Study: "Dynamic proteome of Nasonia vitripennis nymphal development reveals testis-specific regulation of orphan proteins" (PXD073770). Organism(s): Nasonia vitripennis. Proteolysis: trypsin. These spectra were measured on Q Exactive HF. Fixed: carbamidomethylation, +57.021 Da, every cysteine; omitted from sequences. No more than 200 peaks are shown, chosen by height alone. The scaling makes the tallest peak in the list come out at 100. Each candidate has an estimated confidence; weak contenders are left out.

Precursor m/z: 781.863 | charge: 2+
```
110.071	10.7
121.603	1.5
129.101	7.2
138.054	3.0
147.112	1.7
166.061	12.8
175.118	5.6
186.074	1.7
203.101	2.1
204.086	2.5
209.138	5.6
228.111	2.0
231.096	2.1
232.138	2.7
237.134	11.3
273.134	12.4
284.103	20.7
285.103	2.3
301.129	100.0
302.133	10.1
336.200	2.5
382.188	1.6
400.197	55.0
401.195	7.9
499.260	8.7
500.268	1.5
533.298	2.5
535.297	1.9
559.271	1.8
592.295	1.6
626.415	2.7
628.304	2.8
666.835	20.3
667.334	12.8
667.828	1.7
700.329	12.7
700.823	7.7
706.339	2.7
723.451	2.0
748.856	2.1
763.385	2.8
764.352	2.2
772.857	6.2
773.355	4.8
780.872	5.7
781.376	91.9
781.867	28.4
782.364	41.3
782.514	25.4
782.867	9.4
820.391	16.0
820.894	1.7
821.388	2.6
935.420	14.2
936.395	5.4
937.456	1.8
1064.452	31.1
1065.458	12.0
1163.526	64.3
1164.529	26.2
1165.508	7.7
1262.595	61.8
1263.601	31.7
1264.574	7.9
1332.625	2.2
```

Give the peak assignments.
175.118 y1, 232.138 y2, 592.295 y6, 706.339 y7, 820.391 y8, 935.420 y9, 1064.452 y10, 1163.526 y11, 1262.595 y12, 700.329 y13(2+), 301.129 b2, 400.197 b3, 499.260 b4, 628.304 b5, 382.188 b3-H2O, 273.134 a2, 772.857 precursor-H2O(2+), 203.101 int(TT), 209.138 int(HV-CO), 237.134 int(HV), 336.200 int(HVV), 110.071 immonium H, 302.133 b2 isotope, 773.355 precursor-H2O(2+) isotope, 821.388 y8 isotope, 1065.458 y10 isotope, 1164.529 y11 isotope, 1263.601 y12 isotope

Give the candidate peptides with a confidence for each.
{"YHVVEDNNTGTTGR": "99%"}

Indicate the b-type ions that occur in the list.
b2, b3, b4 and b5.

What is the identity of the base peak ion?
m/z 301.129: b2, the first 2 residues (YH), charge 1+.